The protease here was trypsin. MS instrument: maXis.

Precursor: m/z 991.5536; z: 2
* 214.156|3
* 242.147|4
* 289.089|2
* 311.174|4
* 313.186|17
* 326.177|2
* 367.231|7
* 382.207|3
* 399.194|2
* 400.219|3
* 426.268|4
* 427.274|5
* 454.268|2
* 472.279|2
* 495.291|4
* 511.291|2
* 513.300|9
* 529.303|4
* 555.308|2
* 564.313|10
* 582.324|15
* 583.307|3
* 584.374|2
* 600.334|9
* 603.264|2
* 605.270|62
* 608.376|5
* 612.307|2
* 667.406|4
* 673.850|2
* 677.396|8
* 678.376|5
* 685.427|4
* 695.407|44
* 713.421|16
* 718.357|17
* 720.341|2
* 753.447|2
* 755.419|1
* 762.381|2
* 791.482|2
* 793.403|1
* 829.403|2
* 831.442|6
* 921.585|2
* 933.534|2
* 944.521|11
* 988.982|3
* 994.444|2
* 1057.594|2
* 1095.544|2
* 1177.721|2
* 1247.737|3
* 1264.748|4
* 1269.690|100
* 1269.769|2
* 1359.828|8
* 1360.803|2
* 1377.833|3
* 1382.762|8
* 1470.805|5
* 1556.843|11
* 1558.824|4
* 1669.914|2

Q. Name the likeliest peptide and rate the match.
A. ALQISSIPDILLLPSDMR, 99%

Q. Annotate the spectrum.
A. 1269.690 is y11, 605.270 is y5, 695.407 is b7-H2O, 313.186 is b3, 718.357 is y6, 713.421 is b7, 582.324 is b6-H2O, 944.521 is y8, 1556.843 is y14, 513.300 is b5, 600.334 is b6, 1359.828 is b13-H2O, 1382.762 is y12, 831.442 is y7, 242.147 is internal-LQ, 1264.748 is b12, 529.303 is y9++, 685.427 is a7, 426.268 is b4, 495.291 is b5-H2O, 583.307 is b6-NH3, 1247.737 is b12-NH3, 1377.833 is b13, 214.156 is internal-LQ-CO, 1669.914 is y15, 1057.594 is y9, 1360.803 is b13-NH3

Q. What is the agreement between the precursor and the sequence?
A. Theoretical m/z 991.5532; mass error +0.4 ppm.

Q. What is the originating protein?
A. DNA polymerase alpha subunit B (Q9FXC8), residues 554 to 571; it is shared, with other genes numbering 5.

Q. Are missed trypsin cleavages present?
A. Missed cleavages: none.